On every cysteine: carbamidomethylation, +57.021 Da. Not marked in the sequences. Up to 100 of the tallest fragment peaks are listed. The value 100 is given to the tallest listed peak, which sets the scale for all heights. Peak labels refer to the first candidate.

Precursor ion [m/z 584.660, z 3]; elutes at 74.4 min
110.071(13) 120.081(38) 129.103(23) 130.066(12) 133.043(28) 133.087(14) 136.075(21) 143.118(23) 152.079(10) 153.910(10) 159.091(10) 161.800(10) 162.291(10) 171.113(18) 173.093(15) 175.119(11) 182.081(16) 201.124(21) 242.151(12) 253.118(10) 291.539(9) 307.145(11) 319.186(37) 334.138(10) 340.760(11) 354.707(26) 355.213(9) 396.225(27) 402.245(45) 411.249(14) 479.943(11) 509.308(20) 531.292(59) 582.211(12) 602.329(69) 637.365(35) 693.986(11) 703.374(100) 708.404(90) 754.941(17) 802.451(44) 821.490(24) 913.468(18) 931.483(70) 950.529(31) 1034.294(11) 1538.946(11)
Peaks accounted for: 175.119 is y1 +R; 802.451 is y6; 931.483 is y7 +E; 201.124 is b2 +SL; 708.404 is b6; 354.707 is b6++; 821.490 is b7 +L; 411.249 is b7++; 950.529 is b8 +E; 913.468 is y7-H2O; 402.245 is b7-H2O++; 531.292 is b9-H2O++; 110.071 is Imm-H
Candidate peptides: {"SLHEKILEEIKQER": "fairly confident"}
Chemical formula: C76H130N22O25 | Calculated monoisotopic mass: 1750.9577 Da | Matched intensity: 40% | Backbone bonds with an ion: 5 of 13 | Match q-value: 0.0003 | From protein: Protein spire homolog 2 (SPIRE2, Q8WWL2) | Location: 341-354 | Taxon: Homo sapiens

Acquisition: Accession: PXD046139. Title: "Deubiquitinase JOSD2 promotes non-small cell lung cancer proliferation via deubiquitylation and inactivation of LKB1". The material is from Homo sapiens. Digestion: trypsin. Instrument: Q Exactive Plus (fragmentation by HCD).